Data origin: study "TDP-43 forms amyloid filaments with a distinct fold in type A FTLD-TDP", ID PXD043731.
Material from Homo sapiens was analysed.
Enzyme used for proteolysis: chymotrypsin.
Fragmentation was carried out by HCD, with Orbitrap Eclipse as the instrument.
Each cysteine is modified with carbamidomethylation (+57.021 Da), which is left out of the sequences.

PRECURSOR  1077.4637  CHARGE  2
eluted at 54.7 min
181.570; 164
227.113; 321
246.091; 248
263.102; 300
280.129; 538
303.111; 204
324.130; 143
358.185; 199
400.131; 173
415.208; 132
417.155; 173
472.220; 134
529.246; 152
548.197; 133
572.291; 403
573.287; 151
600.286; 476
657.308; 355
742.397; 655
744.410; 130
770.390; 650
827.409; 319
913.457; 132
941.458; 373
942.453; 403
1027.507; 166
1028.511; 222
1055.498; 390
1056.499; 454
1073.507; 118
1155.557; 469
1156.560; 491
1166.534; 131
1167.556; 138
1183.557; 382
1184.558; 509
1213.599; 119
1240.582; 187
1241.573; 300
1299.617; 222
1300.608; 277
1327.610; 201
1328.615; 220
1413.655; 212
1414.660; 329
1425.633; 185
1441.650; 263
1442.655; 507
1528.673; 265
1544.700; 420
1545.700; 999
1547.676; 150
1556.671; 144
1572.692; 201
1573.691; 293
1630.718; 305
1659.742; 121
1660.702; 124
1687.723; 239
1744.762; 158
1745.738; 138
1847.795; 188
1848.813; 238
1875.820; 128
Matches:
1. NSRGGGAGLGNNQGSNMGGGMNF (very strong, 99%)
Molecular formula: C83H132N32O32S2
Theoretical neutral mass: 2152.9127 Da
Matched intensity: 63%
Species: Homo sapiens
Termini: one end was not made by the enzyme
Stretches of unproven order: N1-R3, G18-M21, N22-F23
Ion assignments:
181.570; 164 ?
227.113; 321 ?
246.091; 248 internal MGG
263.102; 300 y(2)-NH3
280.129; 538 y(2)
303.111; 204 internal NMG
324.130; 143 ?
358.185; 199 b(3)
400.131; 173 ?
415.208; 132 b(4)
417.155; 173 ?
472.220; 134 b(5)
529.246; 152 b(6)
548.197; 133 ?
572.291; 403 a(7)
573.287; 151 ?
600.286; 476 b(7)
657.308; 355 b(8)
742.397; 655 a(9)
744.410; 130 ?
770.390; 650 b(9)
827.409; 319 b(10)
913.457; 132 a(11)
941.458; 373 b(11)
942.453; 403 b(11) isotope
1027.507; 166 a(12)
1028.511; 222 ?
1055.498; 390 b(12)
1056.499; 454 b(12) isotope
1073.507; 118 ?
1155.557; 469 a(13)
1156.560; 491 a(13) isotope
1166.534; 131 b(13)-NH3
1167.556; 138 ?
1183.557; 382 b(13)
1184.558; 509 b(13) isotope
1213.599; 119 ?
1240.582; 187 b(14)
1241.573; 300 ?
1299.617; 222 a(15)
1300.608; 277 ?
1327.610; 201 b(15)
1328.615; 220 b(15) isotope
1413.655; 212 a(16)
1414.660; 329 a(16) isotope
1425.633; 185 ?
1441.650; 263 b(16)
1442.655; 507 ?
1528.673; 265 ?
1544.700; 420 a(17)
1545.700; 999 ?
1547.676; 150 ?
1556.671; 144 ?
1572.692; 201 b(17)
1573.691; 293 b(17) isotope
1630.718; 305 ?
1659.742; 121 ?
1660.702; 124 ?
1687.723; 239 ?
1744.762; 158 ?
1745.738; 138 ?
1847.795; 188 ?
1848.813; 238 ?
1875.820; 128 ?